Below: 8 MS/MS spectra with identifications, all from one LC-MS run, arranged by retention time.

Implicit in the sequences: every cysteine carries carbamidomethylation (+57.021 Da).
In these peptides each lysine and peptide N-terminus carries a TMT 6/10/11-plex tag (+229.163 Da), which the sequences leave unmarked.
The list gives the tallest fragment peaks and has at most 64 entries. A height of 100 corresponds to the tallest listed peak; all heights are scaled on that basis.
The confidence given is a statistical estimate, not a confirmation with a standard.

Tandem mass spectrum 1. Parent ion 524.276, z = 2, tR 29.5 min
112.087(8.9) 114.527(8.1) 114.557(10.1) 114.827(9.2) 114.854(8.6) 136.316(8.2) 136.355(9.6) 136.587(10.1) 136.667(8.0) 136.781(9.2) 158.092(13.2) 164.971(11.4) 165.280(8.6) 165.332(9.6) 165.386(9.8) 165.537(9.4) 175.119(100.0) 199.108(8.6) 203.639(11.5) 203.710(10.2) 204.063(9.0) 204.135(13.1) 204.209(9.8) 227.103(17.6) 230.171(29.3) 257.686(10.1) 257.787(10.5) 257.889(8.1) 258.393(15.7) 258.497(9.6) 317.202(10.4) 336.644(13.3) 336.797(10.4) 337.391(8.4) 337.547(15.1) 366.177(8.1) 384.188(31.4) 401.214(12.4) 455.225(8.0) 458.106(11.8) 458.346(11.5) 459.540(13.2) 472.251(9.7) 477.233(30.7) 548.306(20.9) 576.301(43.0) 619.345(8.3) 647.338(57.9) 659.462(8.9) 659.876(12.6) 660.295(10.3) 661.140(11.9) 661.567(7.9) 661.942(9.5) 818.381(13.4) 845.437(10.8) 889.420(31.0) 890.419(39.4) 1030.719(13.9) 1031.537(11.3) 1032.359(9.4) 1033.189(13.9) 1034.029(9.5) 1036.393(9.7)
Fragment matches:
mz,ion
175.119,y1
401.214,y3
472.251,y4
366.177,y6++
317.202,b1
477.233,b2
576.301,b3
647.338,b4
158.092,y1-NH3
384.188,y3-NH3
455.225,y4-NH3
548.306,a3
619.345,a4
112.087,imm. R-NH3
230.171,cleaved tag
Top hit: SCVAPER
Assignment confidence: 90%
Other possibilities: none

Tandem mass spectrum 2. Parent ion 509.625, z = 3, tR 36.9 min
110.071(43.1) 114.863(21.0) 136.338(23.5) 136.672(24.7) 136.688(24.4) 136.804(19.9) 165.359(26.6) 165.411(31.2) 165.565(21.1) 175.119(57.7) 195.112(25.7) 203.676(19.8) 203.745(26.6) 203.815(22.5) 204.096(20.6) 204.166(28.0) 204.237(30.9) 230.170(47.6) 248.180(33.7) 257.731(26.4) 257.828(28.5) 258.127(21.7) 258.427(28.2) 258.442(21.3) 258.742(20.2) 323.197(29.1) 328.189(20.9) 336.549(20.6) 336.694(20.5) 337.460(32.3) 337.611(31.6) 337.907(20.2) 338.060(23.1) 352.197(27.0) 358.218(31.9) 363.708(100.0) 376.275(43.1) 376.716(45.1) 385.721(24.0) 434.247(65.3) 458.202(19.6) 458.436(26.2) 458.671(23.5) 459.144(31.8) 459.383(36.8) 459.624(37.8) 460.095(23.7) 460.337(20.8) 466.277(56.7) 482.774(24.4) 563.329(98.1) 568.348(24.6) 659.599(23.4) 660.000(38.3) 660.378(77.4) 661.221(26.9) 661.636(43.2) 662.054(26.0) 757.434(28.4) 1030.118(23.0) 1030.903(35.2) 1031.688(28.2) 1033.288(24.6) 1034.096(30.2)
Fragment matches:
mz,ion
175.119,y1
466.277,y4
563.329,y5
660.378,y6
757.434,y7
385.721,b5++
434.247,b6++
482.774,b7++
352.197,y3-NH3
328.189,b4-H2O++
376.716,b5-H2O++
230.170,cleaved tag
Top hit: REGTPPPPPPPR
Assignment confidence: 90%
Other possibilities: none

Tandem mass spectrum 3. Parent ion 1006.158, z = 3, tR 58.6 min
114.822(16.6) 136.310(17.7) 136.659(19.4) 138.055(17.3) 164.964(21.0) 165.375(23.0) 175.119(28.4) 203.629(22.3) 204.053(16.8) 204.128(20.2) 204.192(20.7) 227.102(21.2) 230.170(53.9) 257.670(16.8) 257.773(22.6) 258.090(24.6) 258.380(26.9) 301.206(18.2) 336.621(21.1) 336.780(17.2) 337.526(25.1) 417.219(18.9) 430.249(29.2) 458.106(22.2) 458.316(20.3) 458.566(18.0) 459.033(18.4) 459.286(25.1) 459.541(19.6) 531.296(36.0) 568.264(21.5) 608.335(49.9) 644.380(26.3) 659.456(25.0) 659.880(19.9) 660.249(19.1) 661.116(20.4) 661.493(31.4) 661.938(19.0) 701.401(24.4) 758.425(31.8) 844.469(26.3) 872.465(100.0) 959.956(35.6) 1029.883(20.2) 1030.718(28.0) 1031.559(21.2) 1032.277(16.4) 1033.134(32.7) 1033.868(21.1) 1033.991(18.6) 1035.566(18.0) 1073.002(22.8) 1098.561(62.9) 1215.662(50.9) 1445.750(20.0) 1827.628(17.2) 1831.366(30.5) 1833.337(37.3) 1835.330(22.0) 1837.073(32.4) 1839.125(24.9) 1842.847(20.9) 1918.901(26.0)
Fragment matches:
mz,ion
175.119,y1
417.219,y3
1215.662,y8
608.335,y8++
1445.750,y10
1918.901,y14
959.956,y14++
1073.002,y16++
301.206,b1
430.249,b2
531.296,b3
644.380,b4
701.401,b5
758.425,b6
872.465,b7
1098.561,b9
844.469,a7
230.170,cleaved tag
Top hit: AETLGGNPEPCSETEPSQKENQR
Assignment confidence: 99%
Other possibilities: none

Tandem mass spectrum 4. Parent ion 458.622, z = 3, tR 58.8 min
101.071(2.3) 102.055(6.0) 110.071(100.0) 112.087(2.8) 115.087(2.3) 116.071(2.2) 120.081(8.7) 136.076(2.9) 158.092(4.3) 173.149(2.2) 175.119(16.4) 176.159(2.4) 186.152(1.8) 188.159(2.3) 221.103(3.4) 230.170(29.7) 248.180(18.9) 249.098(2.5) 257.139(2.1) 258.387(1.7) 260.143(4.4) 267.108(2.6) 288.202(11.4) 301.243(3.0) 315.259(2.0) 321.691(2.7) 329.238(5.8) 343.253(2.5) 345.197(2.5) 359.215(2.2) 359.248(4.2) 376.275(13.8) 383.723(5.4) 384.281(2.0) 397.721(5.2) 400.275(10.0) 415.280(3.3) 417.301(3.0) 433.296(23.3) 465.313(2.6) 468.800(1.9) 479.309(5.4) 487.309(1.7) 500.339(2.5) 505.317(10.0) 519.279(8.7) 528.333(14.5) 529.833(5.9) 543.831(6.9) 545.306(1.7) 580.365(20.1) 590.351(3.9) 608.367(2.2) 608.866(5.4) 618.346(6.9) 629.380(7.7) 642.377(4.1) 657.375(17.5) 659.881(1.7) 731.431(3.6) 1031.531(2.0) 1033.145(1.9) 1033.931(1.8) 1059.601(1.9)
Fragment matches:
mz,ion
175.119,y1
288.202,y2
545.306,y4
343.253,b1
415.280,b3++
479.309,b4++
543.831,b5++
158.092,y1-NH3
315.259,a1
101.071,imm. Q
102.055,imm. E
112.087,imm. R-NH3
230.170,cleaved tag
Top hit: LKEQELR
Assignment confidence: 90%
Other possibilities: none

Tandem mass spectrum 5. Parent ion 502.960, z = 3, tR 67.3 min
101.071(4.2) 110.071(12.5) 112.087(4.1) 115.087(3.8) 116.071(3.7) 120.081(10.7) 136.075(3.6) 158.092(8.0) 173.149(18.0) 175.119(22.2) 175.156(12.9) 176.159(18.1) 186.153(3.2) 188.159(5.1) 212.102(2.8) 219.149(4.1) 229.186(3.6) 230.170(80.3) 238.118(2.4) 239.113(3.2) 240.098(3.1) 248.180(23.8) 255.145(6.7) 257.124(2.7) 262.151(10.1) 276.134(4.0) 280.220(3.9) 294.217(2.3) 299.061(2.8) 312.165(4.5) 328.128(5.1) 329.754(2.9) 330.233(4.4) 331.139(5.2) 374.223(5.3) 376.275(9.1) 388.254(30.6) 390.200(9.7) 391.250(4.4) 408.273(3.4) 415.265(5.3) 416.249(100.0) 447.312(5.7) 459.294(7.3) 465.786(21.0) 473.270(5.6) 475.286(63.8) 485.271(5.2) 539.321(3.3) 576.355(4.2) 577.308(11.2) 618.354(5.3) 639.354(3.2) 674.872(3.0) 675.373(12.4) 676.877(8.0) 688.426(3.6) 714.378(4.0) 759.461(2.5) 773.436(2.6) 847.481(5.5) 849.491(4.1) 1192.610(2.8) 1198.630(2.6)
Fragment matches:
mz,ion
175.119,y1
577.308,y5
294.217,b1++
408.273,b3++
465.786,b4++
539.321,b5++
618.354,b7++
158.092,y1-NH3
255.145,y2-NH3
312.165,y3-NH3
112.087,imm. R-NH3
120.081,imm. F
230.170,cleaved tag
Top hit: KVEDFTGPR
Assignment confidence: 90%
Other possibilities: none

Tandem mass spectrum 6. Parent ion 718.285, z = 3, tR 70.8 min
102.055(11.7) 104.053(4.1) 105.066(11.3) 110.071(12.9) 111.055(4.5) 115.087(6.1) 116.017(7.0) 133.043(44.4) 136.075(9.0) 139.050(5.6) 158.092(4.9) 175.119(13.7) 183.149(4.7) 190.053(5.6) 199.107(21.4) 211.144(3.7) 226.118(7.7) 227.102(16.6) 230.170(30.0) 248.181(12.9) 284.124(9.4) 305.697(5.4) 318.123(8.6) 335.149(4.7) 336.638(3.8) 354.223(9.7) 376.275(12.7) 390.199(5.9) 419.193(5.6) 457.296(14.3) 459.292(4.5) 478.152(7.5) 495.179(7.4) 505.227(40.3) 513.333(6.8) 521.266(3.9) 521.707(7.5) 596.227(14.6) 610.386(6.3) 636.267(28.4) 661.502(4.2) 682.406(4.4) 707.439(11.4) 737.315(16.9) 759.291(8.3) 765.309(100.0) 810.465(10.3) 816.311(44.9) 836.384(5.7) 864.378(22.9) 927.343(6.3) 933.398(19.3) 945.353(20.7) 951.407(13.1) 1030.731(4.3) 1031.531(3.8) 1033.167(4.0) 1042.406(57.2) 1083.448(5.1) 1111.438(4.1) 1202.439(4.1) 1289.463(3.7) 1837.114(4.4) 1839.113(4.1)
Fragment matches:
mz,ion
175.119,y1
335.149,y2
495.179,y3
596.227,y4
759.291,y5
816.311,y6
945.353,y7
1042.406,y8
521.707,y8++
1202.439,y9
1289.463,y10
390.199,b1
505.227,b2
636.267,b3
765.309,b4
864.378,b5
951.407,b6
1111.438,b7
158.092,y1-NH3
318.123,y2-NH3
478.152,y3-NH3
927.343,y7-H2O
933.398,b6-H2O
737.315,a4
836.384,a5
1083.448,a7
199.107,int(PE-CO)
227.102,int(PE)
284.124,int(PEG)
102.055,imm. E
104.053,imm. M
133.043,imm. C(cam)
136.075,imm. Y
230.170,cleaved tag
Top hit: CDMEVSCPEGYTCCR
Assignment confidence: 99%
Other possibilities: none

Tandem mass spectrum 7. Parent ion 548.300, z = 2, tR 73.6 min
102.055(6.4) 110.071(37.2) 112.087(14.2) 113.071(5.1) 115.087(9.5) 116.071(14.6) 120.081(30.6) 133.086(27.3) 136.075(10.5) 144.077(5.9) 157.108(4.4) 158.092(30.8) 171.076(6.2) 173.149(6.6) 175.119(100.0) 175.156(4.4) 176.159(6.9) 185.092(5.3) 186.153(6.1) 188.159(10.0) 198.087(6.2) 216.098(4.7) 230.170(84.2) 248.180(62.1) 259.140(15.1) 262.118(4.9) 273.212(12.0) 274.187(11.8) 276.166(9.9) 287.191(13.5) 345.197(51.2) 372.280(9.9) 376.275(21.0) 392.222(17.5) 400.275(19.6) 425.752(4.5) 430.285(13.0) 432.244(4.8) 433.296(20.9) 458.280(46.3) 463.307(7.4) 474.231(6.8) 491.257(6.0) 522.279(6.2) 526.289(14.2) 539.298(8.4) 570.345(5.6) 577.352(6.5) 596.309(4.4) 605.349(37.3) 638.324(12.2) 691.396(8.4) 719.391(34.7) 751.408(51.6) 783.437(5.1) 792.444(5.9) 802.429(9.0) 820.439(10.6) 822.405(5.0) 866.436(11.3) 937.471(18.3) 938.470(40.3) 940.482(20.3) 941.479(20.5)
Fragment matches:
mz,ion
175.119,y1
276.166,y2
491.257,y4
638.324,y5
751.408,y6
345.197,b1
458.280,b2
605.349,b3
719.391,b4
820.439,b5
157.108,y1-H2O
158.092,y1-NH3
259.140,y2-NH3
474.231,y4-NH3
802.429,b5-H2O
430.285,a2
577.352,a3
691.396,a4
792.444,a5
539.298,prec-H2O++
198.087,int(NT-H2O)
216.098,int(NT)
262.118,int(FN)
112.087,imm. R-NH3
120.081,imm. F
230.170,cleaved tag
Top hit: DIFNTTR
Assignment confidence: 99%
Other possibilities: none

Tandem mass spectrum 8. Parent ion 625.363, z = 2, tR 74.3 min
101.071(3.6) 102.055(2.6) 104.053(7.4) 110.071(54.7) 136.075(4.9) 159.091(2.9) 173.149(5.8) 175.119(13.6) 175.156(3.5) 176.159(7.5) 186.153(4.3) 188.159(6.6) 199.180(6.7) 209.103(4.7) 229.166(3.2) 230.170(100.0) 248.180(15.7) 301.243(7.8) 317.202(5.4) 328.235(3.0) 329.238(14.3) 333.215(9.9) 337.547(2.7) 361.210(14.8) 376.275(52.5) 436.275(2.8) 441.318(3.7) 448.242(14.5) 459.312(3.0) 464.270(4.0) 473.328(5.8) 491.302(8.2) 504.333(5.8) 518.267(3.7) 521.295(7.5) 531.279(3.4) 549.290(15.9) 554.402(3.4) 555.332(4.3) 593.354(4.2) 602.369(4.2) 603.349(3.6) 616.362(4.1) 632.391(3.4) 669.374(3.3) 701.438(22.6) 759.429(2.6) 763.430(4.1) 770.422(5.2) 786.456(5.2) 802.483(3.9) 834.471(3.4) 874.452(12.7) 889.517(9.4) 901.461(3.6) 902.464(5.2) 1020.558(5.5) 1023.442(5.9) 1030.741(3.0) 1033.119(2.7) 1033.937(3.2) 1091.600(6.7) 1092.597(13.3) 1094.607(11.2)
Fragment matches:
mz,ion
376.275,y1
491.302,y2
701.438,y4
802.483,y5
889.517,y6
361.210,b1
448.242,b2
549.290,b3
759.429,b5
874.452,b6
531.279,b3-H2O
333.215,a1
521.295,a3
616.362,prec-H2O++
104.053,imm. M
230.170,cleaved tag
Top hit: MSTPIDK
Assignment confidence: 95%
Other possibilities: none

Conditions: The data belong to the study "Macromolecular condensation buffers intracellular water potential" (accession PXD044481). The sample is from Mus musculus. Primary mouse lung fibroblasts were adapted for two weeks to different temperatures and medium osmolarities to study proteome and phosphoproteome adaptation to changes in water potential. Ten samples (five conditions in duplicate) were TMT-labelled, pooled and fractionated. Conditions of this sample: material: primary lung fibroblasts; tmt channels: control, hypoosmotic, hyperosmotic, low temperature, high temperature (duplicates) mixed in one run. Enzyme used for proteolysis: trypsin. Mass spectrometer Q Exactive, fragmentation HCD.